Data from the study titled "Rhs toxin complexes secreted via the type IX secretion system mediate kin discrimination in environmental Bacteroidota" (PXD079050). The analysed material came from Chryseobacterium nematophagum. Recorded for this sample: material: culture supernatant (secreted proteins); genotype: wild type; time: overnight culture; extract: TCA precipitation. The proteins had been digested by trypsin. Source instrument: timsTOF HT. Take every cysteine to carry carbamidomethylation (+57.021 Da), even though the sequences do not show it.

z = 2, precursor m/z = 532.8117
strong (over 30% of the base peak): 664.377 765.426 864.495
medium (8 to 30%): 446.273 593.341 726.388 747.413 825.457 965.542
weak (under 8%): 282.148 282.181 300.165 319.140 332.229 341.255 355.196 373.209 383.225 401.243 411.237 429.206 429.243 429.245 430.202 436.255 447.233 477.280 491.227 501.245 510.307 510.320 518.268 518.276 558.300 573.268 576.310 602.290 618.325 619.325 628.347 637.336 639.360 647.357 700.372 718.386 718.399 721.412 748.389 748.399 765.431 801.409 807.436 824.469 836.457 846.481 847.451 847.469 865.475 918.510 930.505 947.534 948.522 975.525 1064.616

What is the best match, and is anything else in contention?
  VTVTAFNGKK	firm, 99%

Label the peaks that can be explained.
332.23 y3 | 446.27 y4 | 593.34 y5 | 664.38 y6 | 765.43 y7 | 864.50 y8 | 965.54 y9 | 401.24 b4 | 918.51 b9 | 429.25 y4-NH3 | 576.31 y5-NH3 | 647.36 y6-NH3 | 747.41 y7-H2O | 748.40 y7-NH3 | 846.48 y8-H2O | 847.47 y8-NH3 | 947.53 y9-H2O | 948.52 y9-NH3 | 282.18 b3-H2O | 383.23 b4-H2O | 1064.62 parent | 300.17 internal NGK | 319.14 internal FNG | 373.21 internal TVTA | 447.23 internal FNGK

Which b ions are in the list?
b4 and b9.

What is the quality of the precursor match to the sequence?
The mass error is +5.9 ppm, as the calculated m/z is 532.8086.

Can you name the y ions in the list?
y3, y4, y5, y6, y7, y8 and y9.

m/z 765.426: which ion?
The ion at m/z 765.426 is y7, corresponding to the last 7 residues (TAFNGKK), charge 1+.